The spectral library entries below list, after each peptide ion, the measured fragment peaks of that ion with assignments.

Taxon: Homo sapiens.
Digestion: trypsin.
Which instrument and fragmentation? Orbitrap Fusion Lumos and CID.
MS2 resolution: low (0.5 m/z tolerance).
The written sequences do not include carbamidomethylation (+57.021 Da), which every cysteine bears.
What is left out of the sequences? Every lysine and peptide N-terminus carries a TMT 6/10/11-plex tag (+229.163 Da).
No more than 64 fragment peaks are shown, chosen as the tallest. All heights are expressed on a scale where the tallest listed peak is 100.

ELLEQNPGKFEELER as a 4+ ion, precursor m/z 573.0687
240.2, 2%; 243.2, 2%; 293.2, 2%; 355.1, 4%; 357.8, 8% b4(2+); 376.3, 2%;
394.8, 2%; 421.7, 5%; 433.5, 2%; 439.5, 3%; 445.3, 50% y9(3+); 456.3, 3%;
469.3, 2%; 470.4, 12%; 472.3, 9% b2; 473.3, 5%; 479.0, 22% b6(2+); 483.4, 9% y10(3+);
484.4, 3%; 490.2, 2%; 512.4, 2%; 516.9, 2%; 520.0, 4%; 526.2, 9% y11(3+);
527.2, 2%; 533.4, 2%; 546.3, 2% y4; 547.2, 2%; 548.8, 42%; 552.8, 2%;
555.2, 8%; 557.3, 3% a3; 561.4, 2%; 562.3, 2%; 563.5, 3%; 564.5, 13%;
585.4, 19% b3; 586.4, 4% b3 13C; 588.6, 2%; 590.5, 3% y7(2+); 619.1, 7% y8(2+); 623.4, 5%;
657.3, 2%; 658.4, 3%; 659.0, 1%; 667.5, 100% y9(2+); 675.3, 2%; 677.3, 3%;
680.4, 2%; 702.0, 2%; 714.5, 13% b4; 715.5, 3%; 724.6, 31% y10(2+); 763.8, 2%;
780.1, 3%; 788.6, 7% y11(2+); 822.4, 3% y6; 835.8, 2%; 842.5, 5% b5; 843.6, 2% b5 13C;
844.6, 6%; 939.5, 4% b6-NH3; 956.5, 8% b6; 957.7, 2% b6 13C
Confidence: almost certain, 99%

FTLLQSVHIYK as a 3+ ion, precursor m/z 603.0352
223.2, 4%; 230.2, 3%; 251.1, 5%; 353.0, 4%; 376.3, 20% y1; 377.2, 4%;
395.5, 37% y4(2+); 396.2, 3%; 417.0, 3%; 445.1, 3%; 451.5, 18% b6-H2O(2+); 460.5, 4%;
468.0, 3%; 473.3, 3%; 488.5, 4% y6(2+); 489.4, 2%; 501.0, 5%; 538.3, 2%;
539.3, 80% y2; 540.3, 35% y2 13C; 541.4, 2%; 544.1, 2%; 552.6, 2%; 564.7, 14%;
565.4, 2%; 569.6, 2%; 578.8, 100% b8(2+); 585.4, 2%; 586.4, 4%; 587.3, 2%;
591.4, 12% b3; 592.4, 4% b3 13C; 594.4, 3%; 597.5, 10%; 621.4, 5%; 635.2, 39% b9(2+);
636.0, 4%; 652.5, 36% y3; 653.4, 25%; 654.3, 2%; 659.5, 4%; 702.7, 2%;
704.5, 11% b4; 705.5, 7%; 716.3, 4%; 717.0, 9%; 789.6, 24% y4; 790.6, 17%;
825.7, 11%; 826.7, 7%; 827.5, 5%; 832.5, 4% b5; 833.5, 4%; 901.6, 7% b6-H2O;
902.5, 7% b6-NH3; 919.6, 7% b6; 920.6, 7%; 991.6, 2%; 1000.6, 10% b7-H2O; 1001.7, 13%;
1002.7, 2%; 1018.7, 17% b7; 1019.6, 20%; 1020.6, 3%
Confidence: almost certain, 99%

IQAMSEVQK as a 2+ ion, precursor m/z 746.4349
230.2, 35%; 315.3, 23% a1; 343.3, 39% b1; 376.3, 33% y1; 443.4, 6% a2; 471.4, 48% b2;
486.4, 4% y2-H2O; 487.4, 8% y2-NH3; 489.4, 4%; 504.4, 36% y2; 514.4, 12% a3; 542.4, 40% b3;
596.1, 11%; 603.4, 46% y3; 615.4, 14%; 616.4, 16%; 632.5, 7%; 633.4, 17%;
645.4, 6% a4; 667.7, 9%; 669.0, 6%; 673.4, 42% b4; 710.8, 100%; 714.5, 20% y4-H2O;
715.4, 5%; 716.3, 5%; 718.6, 6%; 723.6, 8%; 724.4, 7%; 725.3, 9%;
728.6, 19%; 729.6, 7%; 731.5, 5%; 732.5, 17% y4; 737.7, 50% p-H2O(2+); 760.5, 14% b5;
819.5, 56% y5; 861.5, 6% a6; 871.6, 7% b6-H2O; 876.4, 18%; 877.4, 20%; 889.5, 51% b6;
950.6, 51% y6; 988.6, 38% b7; 989.5, 6% b7 13C; 990.5, 4%; 1021.6, 56% y7; 1031.6, 5%;
1102.6, 8%; 1103.6, 6%; 1116.6, 30% b8; 1131.7, 8% y8-H2O; 1132.7, 24% y8-NH3; 1134.6, 12%;
1149.7, 88% y8; 1150.6, 5% y8 13C; 1262.7, 27%; 1316.7, 7%; 1317.7, 7%; 1333.8, 58%;
1334.8, 60%; 1335.8, 26%; 1336.8, 38%; 1337.7, 42%
Confidence: almost certain, 99%